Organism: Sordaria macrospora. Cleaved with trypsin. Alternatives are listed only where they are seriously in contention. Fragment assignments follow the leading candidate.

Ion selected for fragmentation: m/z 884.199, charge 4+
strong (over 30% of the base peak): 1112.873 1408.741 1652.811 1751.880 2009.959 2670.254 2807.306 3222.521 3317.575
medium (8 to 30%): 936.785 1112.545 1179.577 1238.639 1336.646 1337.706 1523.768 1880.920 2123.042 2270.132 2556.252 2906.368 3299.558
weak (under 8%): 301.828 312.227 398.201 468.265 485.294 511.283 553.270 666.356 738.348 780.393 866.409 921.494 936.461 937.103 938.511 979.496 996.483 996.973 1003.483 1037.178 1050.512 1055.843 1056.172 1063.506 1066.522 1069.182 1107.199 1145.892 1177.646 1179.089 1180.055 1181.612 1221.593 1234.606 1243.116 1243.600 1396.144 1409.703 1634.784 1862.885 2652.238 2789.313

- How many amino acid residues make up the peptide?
  Length: 33 residues.

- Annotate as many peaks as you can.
  m/z 312.227: b3
m/z 468.265: y4-NH3
m/z 485.294: y4
m/z 921.494: y8-NH3
m/z 936.461: y25^3+
m/z 938.511: y8
m/z 996.483: y18-H2O^2+
m/z 996.973: y18-NH3^2+
m/z 1055.843: y29^3+
m/z 1056.172: y29^3+ iso1
m/z 1063.506: b20^2+
m/z 1112.545: y31^3+
m/z 1177.646: b12
m/z 1179.089: y21^2+
m/z 1181.612: y10
m/z 1221.593: y11-NH3
m/z 1234.606: y22-NH3^2+
m/z 1238.639: y11
m/z 1243.116: y22^2+
m/z 1337.706: y12
m/z 1408.741: y13
m/z 1523.768: y14
m/z 1634.784: y15-H2O
m/z 1652.811: y15
m/z 1751.880: y16
m/z 1862.885: y17-H2O
m/z 1880.920: y17
m/z 2009.959: y18
m/z 2123.042: y19
m/z 2270.132: y20
m/z 2556.252: y23
m/z 2652.238: y24-H2O
m/z 2670.254: y24
m/z 2789.313: y25-H2O
m/z 2807.306: y25
m/z 2906.368: y26
m/z 3222.521: y30
m/z 3317.575: y31-H2O

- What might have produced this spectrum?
  VVLGGTTVHNAQSFLEEVEDAVGGWPEQVPGRR (confidence 99%)

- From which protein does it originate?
  Vacuolar protein sorting-associated protein 45 (SMACR_05365, A0A8S8ZLG8), residues 557 to 589.

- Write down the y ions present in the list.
  y4, y8, y10, y11, y12, y13, y14, y15, y16, y17, y18, y19, y20, y21, y22, y23, y24, y25, y26, y29, y30 and y31.

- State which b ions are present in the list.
  b3, b12 and b20.